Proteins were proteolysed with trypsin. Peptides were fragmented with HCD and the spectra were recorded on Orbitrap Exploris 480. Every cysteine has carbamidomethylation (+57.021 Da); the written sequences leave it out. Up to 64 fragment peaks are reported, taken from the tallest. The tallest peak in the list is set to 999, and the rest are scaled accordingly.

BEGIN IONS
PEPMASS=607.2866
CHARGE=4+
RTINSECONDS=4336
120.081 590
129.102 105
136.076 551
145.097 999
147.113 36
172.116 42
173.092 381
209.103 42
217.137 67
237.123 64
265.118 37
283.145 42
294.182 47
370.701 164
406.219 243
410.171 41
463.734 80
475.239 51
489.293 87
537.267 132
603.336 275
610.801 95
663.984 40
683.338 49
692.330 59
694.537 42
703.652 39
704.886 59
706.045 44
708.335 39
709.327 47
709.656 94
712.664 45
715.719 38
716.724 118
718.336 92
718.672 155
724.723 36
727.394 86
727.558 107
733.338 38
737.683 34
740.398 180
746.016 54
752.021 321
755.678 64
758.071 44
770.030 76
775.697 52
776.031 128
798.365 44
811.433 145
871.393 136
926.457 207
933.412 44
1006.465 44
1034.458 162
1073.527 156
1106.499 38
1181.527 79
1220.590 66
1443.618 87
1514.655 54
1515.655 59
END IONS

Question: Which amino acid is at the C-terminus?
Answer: K, that is, lysine.

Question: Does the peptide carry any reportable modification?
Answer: No.

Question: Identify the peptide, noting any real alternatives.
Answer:
  TATYERGTYYFFDAHNWRK - 99%

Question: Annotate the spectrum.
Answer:
  120.081 immonium F
  129.102 y1-H2O
  136.076 immonium Y
  145.097 a2
  147.113 y1
  173.092 b2
  209.103 internal-AH
  237.123 internal-TY-CO
  265.118 internal-TY
  370.701 y5^2
  406.219 y6^2
  410.171 internal-FFD
  463.734 y7^2
  489.293 y3
  537.267 y8^2
  603.336 y4
  610.801 y9^2
  663.984 y15^3
  692.330 y10^2
  718.336 y16^3
  718.672 y16^3 13C
  740.398 y5
  752.021 y17^3
  775.697 y18^3
  776.031 y18^3 13C
  811.433 y6
  926.457 y7
  1073.527 y8
  1220.590 y9

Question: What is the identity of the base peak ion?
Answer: That peak, m/z 145.097, is a2: the first 2 residues (TA), charge 1+, minus CO.

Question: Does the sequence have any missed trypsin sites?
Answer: Missed after R6 and R18; count 2.

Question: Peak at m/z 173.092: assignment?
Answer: m/z 173.092 is identified as b2, representing the first 2 residues (TA), charge 1+.

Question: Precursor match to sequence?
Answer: The theoretical m/z is 607.2883, which gives an error of -2.8 ppm.